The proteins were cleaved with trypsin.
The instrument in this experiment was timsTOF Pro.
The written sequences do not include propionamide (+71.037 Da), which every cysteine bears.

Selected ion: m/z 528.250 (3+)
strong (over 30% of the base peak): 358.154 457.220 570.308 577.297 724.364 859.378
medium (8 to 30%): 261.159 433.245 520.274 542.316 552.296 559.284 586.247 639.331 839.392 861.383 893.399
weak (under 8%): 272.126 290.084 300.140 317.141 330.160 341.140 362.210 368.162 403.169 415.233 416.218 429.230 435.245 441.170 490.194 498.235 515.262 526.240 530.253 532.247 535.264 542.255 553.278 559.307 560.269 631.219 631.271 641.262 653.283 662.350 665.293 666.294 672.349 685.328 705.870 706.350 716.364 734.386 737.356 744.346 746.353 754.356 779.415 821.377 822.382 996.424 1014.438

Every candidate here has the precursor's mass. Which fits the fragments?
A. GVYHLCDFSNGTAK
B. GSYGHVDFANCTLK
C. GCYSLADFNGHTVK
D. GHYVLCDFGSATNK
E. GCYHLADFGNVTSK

Choice D (GHYVLCDFGSATNK).

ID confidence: 99%
Ions assigned: 261.16 [y2]; 290.08 [int CD]; 330.16 [a3]; 358.15 [b3]; 362.21 [y3]; 403.17 [int LCD]; 415.23 [y4-H2O]; 416.22 [y4-NH3]; 429.23 [a4]; 433.25 [y4]; 457.22 [b4]; 520.27 [y5]; 532.25 [b9++]; 552.30 [b5-H2O]; 559.28 [y6-H2O]; 560.27 [y6-NH3]; 570.31 [b5]; 577.30 [y6]; 706.35 [y7-H2O]; 724.36 [y7]; 744.35 [b6]; 754.36 [y13-H2O++]; 821.38 [y8-H2O]; 839.39 [y8]; 859.38 [b7]; 996.42 [y9-NH3]